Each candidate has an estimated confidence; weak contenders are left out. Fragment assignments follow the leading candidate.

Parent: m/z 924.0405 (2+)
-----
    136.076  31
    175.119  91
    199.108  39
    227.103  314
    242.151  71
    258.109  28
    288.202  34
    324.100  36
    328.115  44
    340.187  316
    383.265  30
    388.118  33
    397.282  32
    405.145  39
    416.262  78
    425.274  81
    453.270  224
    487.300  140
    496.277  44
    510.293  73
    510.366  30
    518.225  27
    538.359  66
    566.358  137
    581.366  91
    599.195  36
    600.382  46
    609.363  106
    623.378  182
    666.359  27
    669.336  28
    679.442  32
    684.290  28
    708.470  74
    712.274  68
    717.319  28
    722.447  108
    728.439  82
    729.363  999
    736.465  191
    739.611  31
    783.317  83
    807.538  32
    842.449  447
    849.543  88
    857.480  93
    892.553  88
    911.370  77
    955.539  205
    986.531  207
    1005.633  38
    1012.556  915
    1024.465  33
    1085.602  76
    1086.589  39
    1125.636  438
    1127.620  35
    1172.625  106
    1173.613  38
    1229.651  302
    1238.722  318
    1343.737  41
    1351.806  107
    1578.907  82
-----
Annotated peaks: y(1) (175.12); y(8) (729.36); y(9) (842.45); y(10) (955.54); y(11) (1012.56); y(12) (1125.64); y(13) (1238.72); y(14) (1351.81); b(5) (496.28); b(6) (609.36); b(7) (722.45); b(9) (892.55); b(10) (1005.63); a(6) (581.37); internal PE-CO (199.11); internal PE (227.10); internal PEI (340.19); internal ILLG (397.28); internal PEIL (453.27); internal PEILL (566.36); internal PEILLG (623.38)
Top hit: LGVPEILLGIIPGGGGTQR
Certainty: probable
PTMs: none | Formula: C83H143N23O24 | Calculated mass: 1846.0676 Da | Precursor error: -0.6 ppm | Explained intensity: 65% | Cleavages seen: 8 of 18 | Observed mass: 1846.066 Da

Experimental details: Peptides were generated by digestion with trypsin. Peptides were fragmented with HCD and the spectra were recorded on Q Exactive.